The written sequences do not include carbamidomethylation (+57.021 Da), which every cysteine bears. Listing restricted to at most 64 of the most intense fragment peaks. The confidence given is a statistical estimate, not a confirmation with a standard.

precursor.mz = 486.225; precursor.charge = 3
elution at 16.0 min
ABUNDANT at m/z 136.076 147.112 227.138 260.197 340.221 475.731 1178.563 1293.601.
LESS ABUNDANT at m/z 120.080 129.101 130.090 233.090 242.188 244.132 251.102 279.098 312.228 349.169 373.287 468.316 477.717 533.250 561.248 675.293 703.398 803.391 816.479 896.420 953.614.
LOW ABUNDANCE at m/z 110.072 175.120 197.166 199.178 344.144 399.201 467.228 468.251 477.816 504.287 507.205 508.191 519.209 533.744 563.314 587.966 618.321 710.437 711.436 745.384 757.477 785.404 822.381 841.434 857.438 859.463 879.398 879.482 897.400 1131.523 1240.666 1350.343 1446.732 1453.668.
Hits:
1) YDLDFKNPDSDK: 0.99
Elemental formula: C64H93N15O24 | Theoretical neutral mass: 1455.6518 Da | Explained intensity: 48% | Backbone bonds with an ion: 9 of 11 | Stretches of unproven order: P8-D9, S10-D11
What each peak is:
120.080,F immonium
129.101,y1-H2O
136.076,Y immonium
147.112,y1
244.132,y2-H2O
251.102,a2
279.098,b2
344.144,int. DLD
349.169,y3
467.228,y8-NH3^2
475.731,y8^2
507.205,b4
533.250,y9^2
561.248,y5
675.293,y6
803.391,y7
879.398,b7-NH3
896.420,b7
1178.563,y10
1293.601,y11

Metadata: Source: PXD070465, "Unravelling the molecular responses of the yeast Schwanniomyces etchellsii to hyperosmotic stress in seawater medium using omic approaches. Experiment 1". Sample details: organism: Schwanniomyces etchellsii; strain: CECT 11406; material: yeast cells. Peptides were produced with trypsin as the protease. The peptides were measured on TripleTOF 6600+.